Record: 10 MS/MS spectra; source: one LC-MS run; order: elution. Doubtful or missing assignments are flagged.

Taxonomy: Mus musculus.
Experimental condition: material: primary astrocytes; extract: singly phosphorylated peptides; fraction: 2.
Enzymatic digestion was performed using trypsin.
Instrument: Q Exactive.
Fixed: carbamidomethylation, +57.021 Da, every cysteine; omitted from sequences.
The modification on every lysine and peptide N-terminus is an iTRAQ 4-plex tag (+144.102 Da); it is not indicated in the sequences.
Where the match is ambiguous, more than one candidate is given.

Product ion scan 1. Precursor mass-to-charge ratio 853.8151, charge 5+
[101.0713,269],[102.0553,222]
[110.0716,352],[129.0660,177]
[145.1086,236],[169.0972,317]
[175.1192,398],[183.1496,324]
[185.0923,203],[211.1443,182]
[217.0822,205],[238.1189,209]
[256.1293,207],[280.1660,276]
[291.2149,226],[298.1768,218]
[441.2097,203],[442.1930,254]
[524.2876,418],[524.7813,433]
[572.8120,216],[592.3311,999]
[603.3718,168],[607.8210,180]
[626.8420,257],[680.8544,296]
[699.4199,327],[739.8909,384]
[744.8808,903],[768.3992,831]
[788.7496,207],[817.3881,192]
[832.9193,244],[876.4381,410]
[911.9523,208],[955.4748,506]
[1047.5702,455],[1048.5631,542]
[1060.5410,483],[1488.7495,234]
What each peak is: none made
Top candidate: not identified

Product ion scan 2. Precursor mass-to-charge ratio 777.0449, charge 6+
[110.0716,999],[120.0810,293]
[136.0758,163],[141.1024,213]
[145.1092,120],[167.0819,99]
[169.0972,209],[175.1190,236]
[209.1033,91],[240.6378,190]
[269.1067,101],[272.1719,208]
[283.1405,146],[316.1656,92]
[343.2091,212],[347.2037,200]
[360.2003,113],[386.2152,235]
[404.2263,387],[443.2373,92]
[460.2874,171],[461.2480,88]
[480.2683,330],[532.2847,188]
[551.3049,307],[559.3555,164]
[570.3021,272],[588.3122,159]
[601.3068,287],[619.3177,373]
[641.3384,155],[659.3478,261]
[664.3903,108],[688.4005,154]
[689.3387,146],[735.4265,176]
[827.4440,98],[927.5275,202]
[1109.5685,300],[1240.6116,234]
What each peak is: none made
Top candidate: unidentified

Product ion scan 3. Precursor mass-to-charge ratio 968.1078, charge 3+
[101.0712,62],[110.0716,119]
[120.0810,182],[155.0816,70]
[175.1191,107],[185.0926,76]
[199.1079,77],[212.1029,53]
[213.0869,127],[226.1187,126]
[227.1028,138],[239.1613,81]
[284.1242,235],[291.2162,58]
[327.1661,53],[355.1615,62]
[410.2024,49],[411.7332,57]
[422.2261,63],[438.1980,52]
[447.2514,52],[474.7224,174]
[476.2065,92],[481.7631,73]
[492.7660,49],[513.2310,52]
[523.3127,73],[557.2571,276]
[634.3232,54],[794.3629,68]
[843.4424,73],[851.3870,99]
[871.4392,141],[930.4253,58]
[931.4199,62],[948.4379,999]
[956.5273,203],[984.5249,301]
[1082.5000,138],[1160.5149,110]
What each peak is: none made
Top candidate: not identified

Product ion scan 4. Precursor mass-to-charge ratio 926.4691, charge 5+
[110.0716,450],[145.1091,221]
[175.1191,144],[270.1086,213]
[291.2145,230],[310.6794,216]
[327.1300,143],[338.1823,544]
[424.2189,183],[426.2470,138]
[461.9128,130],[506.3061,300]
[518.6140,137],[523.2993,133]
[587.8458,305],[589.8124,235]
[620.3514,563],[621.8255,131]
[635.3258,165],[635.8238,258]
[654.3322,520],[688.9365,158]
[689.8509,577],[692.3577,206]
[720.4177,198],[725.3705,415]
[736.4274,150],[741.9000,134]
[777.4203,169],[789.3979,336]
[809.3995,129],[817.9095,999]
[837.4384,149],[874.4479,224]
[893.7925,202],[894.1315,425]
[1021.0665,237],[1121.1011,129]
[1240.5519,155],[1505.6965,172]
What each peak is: none made
Top candidate: none found

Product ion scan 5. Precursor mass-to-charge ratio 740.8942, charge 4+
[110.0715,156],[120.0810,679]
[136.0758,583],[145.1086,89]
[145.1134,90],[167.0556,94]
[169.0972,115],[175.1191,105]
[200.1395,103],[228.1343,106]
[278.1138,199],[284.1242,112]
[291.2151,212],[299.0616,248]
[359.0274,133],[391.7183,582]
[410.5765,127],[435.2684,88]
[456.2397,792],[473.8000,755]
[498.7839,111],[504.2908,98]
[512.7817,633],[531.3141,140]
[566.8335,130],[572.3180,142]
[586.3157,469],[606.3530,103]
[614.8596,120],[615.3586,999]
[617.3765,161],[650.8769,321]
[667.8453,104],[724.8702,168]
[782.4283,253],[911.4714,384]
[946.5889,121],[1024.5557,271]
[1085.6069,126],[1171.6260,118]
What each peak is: none made
Top candidate: no confident match

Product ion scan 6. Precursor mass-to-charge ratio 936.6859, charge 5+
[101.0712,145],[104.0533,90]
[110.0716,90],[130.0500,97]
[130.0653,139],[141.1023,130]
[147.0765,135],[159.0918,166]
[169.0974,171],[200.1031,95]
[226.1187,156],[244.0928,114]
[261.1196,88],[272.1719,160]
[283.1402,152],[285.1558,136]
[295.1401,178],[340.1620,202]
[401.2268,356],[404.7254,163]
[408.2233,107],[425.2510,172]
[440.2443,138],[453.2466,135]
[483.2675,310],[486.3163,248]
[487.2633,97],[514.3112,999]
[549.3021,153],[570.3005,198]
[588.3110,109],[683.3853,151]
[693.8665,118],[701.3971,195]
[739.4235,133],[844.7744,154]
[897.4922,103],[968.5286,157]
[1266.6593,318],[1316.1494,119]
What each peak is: none made
Top candidate: no confident match

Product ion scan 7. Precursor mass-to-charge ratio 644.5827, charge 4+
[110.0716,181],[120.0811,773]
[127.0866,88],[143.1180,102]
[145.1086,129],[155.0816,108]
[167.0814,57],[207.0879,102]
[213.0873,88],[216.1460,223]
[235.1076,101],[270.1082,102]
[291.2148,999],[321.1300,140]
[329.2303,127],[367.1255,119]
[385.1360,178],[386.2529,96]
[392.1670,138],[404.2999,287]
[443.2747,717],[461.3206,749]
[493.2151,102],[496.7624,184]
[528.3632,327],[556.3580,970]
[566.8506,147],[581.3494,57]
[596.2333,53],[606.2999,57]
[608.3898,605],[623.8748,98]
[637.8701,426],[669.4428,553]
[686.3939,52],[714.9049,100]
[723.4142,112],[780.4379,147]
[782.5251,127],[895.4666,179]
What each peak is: none made
Top candidate: unidentified

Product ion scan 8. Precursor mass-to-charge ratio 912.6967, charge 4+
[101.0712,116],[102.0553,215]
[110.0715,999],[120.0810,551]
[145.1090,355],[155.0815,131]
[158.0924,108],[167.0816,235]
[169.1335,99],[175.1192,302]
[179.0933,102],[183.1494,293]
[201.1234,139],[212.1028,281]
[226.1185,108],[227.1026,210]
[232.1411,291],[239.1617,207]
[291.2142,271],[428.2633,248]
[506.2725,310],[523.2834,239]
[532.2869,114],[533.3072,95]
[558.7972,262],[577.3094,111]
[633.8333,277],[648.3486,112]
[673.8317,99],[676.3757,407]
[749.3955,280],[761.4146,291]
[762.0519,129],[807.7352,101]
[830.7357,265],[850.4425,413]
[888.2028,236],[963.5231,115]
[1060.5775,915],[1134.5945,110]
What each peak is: none made
Top candidate: no reliable match

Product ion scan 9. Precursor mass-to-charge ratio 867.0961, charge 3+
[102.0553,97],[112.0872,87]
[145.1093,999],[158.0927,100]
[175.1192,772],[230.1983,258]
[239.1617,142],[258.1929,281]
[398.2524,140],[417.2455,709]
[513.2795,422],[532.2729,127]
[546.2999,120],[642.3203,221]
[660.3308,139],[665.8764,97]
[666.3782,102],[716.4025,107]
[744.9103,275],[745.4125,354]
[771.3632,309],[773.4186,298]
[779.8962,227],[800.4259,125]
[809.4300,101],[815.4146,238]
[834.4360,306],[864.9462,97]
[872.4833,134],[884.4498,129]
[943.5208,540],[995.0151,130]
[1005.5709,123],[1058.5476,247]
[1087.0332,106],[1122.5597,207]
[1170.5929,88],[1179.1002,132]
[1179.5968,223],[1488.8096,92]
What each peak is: none made
Top candidate: none found

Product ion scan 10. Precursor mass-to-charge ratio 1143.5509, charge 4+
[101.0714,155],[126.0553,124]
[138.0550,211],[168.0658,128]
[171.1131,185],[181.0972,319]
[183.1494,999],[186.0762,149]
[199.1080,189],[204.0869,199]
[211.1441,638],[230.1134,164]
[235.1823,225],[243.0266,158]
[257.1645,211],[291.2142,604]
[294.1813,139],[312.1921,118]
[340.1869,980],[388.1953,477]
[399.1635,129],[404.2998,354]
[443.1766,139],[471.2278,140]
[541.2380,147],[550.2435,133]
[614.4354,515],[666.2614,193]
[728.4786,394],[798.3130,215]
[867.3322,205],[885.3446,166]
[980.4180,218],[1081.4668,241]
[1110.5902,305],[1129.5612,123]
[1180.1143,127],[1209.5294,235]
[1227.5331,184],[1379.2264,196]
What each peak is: none made
Top candidate: no peptide assigned